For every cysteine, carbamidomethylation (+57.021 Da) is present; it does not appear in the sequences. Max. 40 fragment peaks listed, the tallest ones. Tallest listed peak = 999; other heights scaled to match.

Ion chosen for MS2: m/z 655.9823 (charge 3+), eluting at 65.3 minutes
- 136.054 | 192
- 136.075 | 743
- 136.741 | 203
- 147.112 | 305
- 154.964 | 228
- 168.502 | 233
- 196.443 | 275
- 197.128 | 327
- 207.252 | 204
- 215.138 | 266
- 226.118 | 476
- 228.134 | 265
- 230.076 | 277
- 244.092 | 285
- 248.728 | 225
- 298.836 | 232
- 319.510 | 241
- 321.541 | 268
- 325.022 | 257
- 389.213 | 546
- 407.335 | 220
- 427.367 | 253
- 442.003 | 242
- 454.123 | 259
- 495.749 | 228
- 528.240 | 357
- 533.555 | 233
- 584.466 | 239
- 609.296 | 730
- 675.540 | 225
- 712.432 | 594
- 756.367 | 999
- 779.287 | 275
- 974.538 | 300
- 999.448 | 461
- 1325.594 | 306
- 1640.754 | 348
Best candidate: IGGDGVAAPQTNEFGYGGQK (prob. 90%)
Modifications: none; Theoretical neutral mass: 1964.9228 Da; Mass error: +1.1 ppm; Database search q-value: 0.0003; Protein match: Far upstream element (FUSE) binding protein 1 (FUBP1, A0A671VBB2); Residues: 36-55; Species: Sparus aurata; Stretches of unproven order: I1-G3, D4-A8, P9-T11, N12-E13, G15-Y16, G17-Q19
Fragment ions: 756.367 = y_7; 136.075 = imm Y; 609.296 = y_6; 389.213 = y_4; 999.448 = y_9; 1325.594 = y_12; 147.112 = y_1; 230.076 = int. GGD; 228.134 = b_3

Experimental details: The origin of the sample is Sparus aurata. Recorded for this sample: material: skin mucus; treatment: hypoxia. Digested with trypsin. Instrument = Q Exactive.